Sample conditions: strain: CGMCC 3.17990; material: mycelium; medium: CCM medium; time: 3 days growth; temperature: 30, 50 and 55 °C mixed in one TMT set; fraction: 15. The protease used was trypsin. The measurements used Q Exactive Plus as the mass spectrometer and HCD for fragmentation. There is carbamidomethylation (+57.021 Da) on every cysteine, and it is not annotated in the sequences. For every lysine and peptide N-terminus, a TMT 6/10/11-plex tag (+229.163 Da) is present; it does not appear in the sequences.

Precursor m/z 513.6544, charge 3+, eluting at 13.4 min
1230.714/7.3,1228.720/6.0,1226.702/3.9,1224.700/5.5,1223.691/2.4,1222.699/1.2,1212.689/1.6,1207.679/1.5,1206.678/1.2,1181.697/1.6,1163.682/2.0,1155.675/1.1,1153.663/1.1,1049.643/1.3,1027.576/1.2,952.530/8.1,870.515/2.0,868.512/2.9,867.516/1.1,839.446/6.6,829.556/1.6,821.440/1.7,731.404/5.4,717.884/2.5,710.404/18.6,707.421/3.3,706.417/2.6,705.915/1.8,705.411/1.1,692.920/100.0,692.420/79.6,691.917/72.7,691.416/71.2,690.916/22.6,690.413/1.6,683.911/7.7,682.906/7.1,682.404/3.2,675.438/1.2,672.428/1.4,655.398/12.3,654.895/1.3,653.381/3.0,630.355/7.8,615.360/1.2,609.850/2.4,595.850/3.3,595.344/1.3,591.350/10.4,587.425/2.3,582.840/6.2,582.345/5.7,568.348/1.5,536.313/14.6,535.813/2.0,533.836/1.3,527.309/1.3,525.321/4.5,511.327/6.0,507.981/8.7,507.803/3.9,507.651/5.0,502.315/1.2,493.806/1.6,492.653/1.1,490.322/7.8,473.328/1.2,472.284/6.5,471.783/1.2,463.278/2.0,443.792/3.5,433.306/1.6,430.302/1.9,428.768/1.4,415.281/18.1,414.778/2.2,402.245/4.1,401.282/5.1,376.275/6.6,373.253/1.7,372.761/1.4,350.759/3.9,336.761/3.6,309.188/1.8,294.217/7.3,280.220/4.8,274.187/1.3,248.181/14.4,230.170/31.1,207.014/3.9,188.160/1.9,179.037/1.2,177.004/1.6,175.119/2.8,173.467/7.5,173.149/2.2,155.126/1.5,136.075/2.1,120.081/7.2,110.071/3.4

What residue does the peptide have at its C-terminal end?
It is lysine (K).

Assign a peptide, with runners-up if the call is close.
KLEGYNK
Match probability: 0.99

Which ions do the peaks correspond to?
{"230.17": "whole tag", "710.40": "y4", "415.28": "b3++", "507.98": "precursor-NH3+++", "952.53": "y6", "490.32": "y2", "294.22": "b1++", "839.45": "y5", "376.28": "y1", "582.35": "b6++", "507.65": "precursor-H2O+++", "525.32": "b5++", "350.76": "b2++", "443.79": "b4++", "653.38": "y3", "587.43": "b1", "136.08": "Y immonium", "1163.68": "b6", "821.44": "y5-H2O", "829.56": "b3", "1049.64": "b5"}